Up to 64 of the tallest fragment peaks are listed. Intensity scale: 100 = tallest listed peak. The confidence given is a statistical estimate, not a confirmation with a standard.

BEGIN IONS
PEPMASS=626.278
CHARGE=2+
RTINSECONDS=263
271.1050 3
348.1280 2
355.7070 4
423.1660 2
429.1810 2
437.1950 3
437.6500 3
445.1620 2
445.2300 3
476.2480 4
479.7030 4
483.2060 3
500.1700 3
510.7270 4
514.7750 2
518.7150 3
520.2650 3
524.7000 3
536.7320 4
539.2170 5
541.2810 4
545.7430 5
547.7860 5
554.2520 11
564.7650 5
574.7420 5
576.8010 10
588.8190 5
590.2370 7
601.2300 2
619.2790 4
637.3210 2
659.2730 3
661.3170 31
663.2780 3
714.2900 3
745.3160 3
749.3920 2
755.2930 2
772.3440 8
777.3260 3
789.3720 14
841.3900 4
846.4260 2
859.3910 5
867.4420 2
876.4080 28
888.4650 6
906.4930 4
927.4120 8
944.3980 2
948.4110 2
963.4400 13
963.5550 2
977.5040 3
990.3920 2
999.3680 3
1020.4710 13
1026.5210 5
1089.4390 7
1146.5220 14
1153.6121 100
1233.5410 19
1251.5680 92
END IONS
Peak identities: 661.3170 y6 | 789.3720 y7 +Q | 876.4080 y8 +S | 963.4400 y9 +S | 1020.4710 y10 +G | 510.7270 y10^2 | 554.2520 y11^2 +S | 772.3440 y7-NH3 | 859.3910 y8-NH3 | 545.7430 y11-NH3^2 | 1146.5220 y12-H2O | 271.1050 b4-H2O | 445.1620 b6-H2O
Matches:
1. SGSGSSQADQEAK	0.99
PTMs: none; Chemical formula: C47H78N16O24; Source protein: Ubiquitin-conjugating enzyme E2 J1 (Ube2j1, Q9JJZ4); Position in protein: 165-177; Taxon: Mus musculus; Neutral mass: 1250.541 Da

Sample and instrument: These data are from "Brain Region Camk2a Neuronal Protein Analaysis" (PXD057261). The sample was obtained from Mus musculus. Conditions of this sample: extract: BONCAT-labelled protein enrichment (DBCO beads). Proteins were digested with trypsin. Data acquired on timsTOF Pro.